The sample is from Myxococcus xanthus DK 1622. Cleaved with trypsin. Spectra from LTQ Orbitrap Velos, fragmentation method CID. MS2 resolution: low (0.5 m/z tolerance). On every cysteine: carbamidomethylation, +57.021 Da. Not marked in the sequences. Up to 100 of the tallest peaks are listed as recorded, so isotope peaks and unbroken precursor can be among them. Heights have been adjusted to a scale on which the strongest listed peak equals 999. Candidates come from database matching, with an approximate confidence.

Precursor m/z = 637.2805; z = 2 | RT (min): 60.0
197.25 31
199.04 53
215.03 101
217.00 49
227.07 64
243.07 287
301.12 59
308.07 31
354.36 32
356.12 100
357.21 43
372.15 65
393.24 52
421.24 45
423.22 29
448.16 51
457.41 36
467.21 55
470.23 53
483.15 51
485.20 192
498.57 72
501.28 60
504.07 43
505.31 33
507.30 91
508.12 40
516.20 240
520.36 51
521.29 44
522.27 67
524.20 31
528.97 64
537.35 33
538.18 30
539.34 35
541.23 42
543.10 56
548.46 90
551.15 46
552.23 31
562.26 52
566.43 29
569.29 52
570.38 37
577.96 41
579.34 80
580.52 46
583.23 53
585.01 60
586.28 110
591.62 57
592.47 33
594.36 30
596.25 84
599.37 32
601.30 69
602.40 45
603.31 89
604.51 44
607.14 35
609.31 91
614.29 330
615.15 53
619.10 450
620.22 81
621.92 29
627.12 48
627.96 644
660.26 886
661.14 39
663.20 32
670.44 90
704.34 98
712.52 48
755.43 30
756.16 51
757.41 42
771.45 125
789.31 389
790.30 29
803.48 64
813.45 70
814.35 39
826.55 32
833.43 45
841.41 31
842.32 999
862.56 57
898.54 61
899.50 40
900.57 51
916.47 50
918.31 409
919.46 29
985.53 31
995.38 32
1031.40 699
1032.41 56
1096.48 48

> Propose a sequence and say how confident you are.
LELEEPDYEH
Confidence: very strong
Runners-up: none

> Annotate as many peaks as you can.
{"448.16": "y3", "660.26": "y5", "789.31": "y6", "918.31": "y7", "1031.40": "y8", "516.20": "y8^2", "243.07": "b2", "356.12": "b3", "485.20": "b4", "614.29": "b5", "507.30": "y8-H2O^2", "467.21": "b4-H2O", "596.25": "b5-H2O", "215.03": "a2", "586.28": "a5", "627.96": "precursor-H2O^2", "615.15": "b5 13C", "661.14": "y5 13C", "790.30": "y6 13C", "919.46": "y7 13C", "1032.41": "y8 13C"}